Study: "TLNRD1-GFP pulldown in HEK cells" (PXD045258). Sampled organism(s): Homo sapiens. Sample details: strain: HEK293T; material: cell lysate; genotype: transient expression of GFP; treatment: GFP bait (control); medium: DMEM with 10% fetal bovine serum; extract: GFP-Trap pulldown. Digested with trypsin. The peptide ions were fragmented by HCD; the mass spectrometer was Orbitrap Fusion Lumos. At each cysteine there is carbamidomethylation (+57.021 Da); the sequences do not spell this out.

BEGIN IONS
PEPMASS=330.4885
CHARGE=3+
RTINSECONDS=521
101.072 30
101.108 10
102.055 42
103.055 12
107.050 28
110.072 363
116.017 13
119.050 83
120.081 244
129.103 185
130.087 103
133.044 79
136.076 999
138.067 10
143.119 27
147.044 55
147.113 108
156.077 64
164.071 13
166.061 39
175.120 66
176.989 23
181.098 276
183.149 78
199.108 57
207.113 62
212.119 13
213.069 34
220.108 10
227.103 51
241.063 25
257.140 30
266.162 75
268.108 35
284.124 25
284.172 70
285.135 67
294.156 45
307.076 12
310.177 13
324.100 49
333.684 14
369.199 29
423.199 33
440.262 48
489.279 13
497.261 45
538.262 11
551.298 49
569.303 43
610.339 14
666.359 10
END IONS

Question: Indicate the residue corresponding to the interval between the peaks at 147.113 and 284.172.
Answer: Peak-to-peak difference 137.059; matches histidine (H), residue mass 137.059.

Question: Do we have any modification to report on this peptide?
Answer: The answer is no.

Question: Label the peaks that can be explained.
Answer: 147.113 y1+, 284.172 y2+, 440.262 y4+, 569.303 y5+, 666.359 y6+, 333.684 y6++, 324.100 b2+, 129.103 y1-H2O+, 130.087 y1-NH3+, 266.162 y2-H2O+, 212.119 y4-NH3++, 551.298 y5-H2O+, 199.108 int. PE-CO, 227.103 int. PE, 284.124 int. PEG, 294.156 int. GVH, 423.199 int. EGVH, 101.108 immonium K, 102.055 immonium E, 110.072 immonium H, 133.044 immonium C(cam), 136.076 immonium Y

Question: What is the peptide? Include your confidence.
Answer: YCPEGVHK (firm, 99%)

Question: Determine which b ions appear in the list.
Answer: b2.

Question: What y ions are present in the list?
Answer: y1, y2, y4, y5 and y6.

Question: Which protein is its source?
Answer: Serine/threonine-protein kinase VRK1 (VRK1, Q99986), residues 204 to 211.

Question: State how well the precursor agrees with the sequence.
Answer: The calculated m/z equals 330.4885; accordingly, the error equals 0.0 ppm.